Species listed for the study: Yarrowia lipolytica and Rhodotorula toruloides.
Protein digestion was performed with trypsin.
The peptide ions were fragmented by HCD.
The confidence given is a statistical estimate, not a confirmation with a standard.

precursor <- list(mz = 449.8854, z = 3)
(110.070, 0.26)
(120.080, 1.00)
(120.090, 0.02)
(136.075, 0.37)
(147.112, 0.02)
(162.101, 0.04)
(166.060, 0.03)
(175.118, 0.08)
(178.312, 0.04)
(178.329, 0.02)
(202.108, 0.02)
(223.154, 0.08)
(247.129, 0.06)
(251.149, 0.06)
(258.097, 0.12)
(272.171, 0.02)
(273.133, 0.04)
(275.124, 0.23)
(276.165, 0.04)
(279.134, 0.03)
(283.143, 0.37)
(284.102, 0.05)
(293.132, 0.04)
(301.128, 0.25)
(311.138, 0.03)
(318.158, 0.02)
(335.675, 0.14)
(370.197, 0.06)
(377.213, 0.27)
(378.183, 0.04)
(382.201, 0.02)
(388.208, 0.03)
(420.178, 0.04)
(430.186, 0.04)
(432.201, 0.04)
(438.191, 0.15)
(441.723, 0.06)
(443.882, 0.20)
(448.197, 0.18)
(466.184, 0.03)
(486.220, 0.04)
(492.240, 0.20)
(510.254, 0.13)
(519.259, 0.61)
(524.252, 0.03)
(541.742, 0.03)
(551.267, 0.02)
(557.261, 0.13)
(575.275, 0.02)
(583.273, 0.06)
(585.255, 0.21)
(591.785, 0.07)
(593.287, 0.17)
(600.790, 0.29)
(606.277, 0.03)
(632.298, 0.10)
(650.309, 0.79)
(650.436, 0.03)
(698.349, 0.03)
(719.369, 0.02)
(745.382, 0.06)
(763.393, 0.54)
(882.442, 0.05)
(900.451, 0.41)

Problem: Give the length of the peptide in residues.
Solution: The peptide has 11 residues.

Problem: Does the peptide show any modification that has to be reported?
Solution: No modifications to list.

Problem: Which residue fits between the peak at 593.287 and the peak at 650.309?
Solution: That is a gap of 57.022, so it matches glycine (G) (residue mass 57.021).

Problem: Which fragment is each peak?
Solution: 175.118 y1 +R, 276.165 y2 +T, 377.213 y3 +T, 492.240 y4 +D, 593.287 y5 +T, 650.309 y6 +G, 763.393 y7 +I, 382.201 y7++, 900.451 y8 +H, 519.259 y9++ +H, 600.790 y10++ +Y, 311.138 b2 +FY, 448.197 b3 +H, 585.255 b4 +H, 293.132 b4++, 378.183 b6++ +IG, 486.220 b8++ +TD, 575.275 y5-H2O, 632.298 y6-H2O, 745.382 y7-H2O, 882.442 y8-H2O, 441.723 y8-H2O++, 510.254 y9-H2O++, 591.785 y10-H2O++, 430.186 b3-H2O, 283.143 a2, 557.261 a4, 443.882 p-H2O+++, 223.154 internal HI-CO, 247.129 internal HH-CO, 251.149 internal HI, 273.133 internal YH-CO, 275.124 internal HH, 301.128 internal YH, 388.208 internal HHI, 438.191 internal YHH, 110.070 imm(H), 120.080 imm(F), 136.075 imm(Y)

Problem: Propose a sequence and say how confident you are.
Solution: FYHHIGTDTTR
Confidence: confident

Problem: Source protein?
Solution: RHTO0S05e01992g1_1 (RHTO0S_05e01992g, A0A061B019, Rhodotorula toruloides), residues 355 to 365 (shared; other genes: 2).

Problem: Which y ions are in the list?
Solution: y1, y2, y3, y4, y5, y6, y7, y8, y9 and y10.

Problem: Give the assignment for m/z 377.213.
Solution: m/z 377.213 is y3: the last 3 residues (TTR), charge 1+.

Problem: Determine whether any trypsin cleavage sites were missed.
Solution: Zero.